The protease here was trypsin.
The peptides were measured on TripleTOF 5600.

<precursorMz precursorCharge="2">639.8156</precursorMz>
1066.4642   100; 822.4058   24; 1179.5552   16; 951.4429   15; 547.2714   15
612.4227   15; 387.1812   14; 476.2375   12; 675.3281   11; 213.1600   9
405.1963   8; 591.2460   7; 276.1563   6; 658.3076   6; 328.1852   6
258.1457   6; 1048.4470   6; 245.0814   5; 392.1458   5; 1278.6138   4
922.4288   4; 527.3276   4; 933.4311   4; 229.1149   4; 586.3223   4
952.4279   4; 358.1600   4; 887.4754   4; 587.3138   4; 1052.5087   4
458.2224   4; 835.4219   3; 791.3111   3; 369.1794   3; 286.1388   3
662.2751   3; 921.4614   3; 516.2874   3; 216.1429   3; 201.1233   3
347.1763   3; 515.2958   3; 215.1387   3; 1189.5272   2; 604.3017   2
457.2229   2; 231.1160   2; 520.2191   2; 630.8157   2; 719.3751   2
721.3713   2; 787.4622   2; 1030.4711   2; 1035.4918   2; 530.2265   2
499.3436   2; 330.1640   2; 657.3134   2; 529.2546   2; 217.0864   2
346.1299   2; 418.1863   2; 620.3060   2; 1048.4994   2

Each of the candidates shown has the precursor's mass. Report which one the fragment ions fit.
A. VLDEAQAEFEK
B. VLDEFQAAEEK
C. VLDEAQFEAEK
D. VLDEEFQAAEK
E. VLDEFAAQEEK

Answer: B, VLDEFQAAEEK.

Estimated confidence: firm
Assigned peaks: 213.16 b2; 258.15 y2-H2O; 276.16 y2; 328.19 b3; 358.16 internal LDE; 387.18 y3-H2O; 392.15 internal DEF; 405.20 y3; 457.22 b4; 458.22 y4-H2O; 476.24 y4; 529.25 y5-H2O; 547.27 y5; 604.30 b5; 630.82 precursor-H2O++; 657.31 y6-H2O; 658.31 y6-NH3; 675.33 y6; 822.41 y7; 933.43 y8-H2O; 951.44 y8; 1048.45 y9-H2O; 1066.46 y9; 1179.56 y10